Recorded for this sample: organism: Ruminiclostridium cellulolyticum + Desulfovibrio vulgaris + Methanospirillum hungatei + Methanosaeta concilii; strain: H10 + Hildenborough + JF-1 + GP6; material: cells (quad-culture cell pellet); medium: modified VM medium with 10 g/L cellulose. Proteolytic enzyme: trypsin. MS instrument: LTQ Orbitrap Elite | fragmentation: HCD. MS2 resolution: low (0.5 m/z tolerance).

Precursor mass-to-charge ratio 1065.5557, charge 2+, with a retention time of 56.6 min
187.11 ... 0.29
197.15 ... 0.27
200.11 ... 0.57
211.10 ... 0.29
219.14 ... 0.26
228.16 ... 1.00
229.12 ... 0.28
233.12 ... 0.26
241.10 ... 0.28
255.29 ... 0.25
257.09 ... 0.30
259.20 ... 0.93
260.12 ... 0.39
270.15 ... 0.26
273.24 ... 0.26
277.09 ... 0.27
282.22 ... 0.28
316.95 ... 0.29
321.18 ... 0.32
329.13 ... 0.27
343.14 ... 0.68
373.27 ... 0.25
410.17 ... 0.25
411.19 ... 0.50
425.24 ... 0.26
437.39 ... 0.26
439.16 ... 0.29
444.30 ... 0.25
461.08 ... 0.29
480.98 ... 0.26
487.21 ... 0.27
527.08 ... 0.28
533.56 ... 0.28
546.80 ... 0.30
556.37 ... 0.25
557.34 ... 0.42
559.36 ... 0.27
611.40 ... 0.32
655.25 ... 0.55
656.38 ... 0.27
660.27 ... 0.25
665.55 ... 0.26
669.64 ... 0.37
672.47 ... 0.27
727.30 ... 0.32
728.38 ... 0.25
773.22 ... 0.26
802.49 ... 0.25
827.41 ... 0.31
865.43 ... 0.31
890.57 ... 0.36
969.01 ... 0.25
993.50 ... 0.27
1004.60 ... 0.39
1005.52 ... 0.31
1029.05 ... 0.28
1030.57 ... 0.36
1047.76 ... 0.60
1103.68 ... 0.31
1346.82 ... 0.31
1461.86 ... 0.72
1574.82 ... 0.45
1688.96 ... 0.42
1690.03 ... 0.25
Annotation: b2 (228.16), y13 (1461.86), b3 (343.14), a2 (200.11), y14 (1574.82), y15 (1688.96), y5 (557.34), y9 (1004.60), y8 (890.57), y9 iso1 (1005.52), y10 (1103.68), y12 (1346.82), b2-NH3 (211.10), y6 (672.47), b4-NH3 (425.24), y4 (444.30), y7-NH3 (802.49), y15 iso1 (1690.03), y3 (373.27), b5 (556.37)
Possible sequences:
#1 NLDVNLDNEVNAFDLAILK [99%]
Theoretical neutral mass: 2129.1004 Da
Mass error: -1.7 ppm
Explained intensity: 36%
Source protein: Endoglucanase A (celCCA, P17901)
Order not shown by the fragments: N1-L2, N8-E9, A12-F13, I17-K19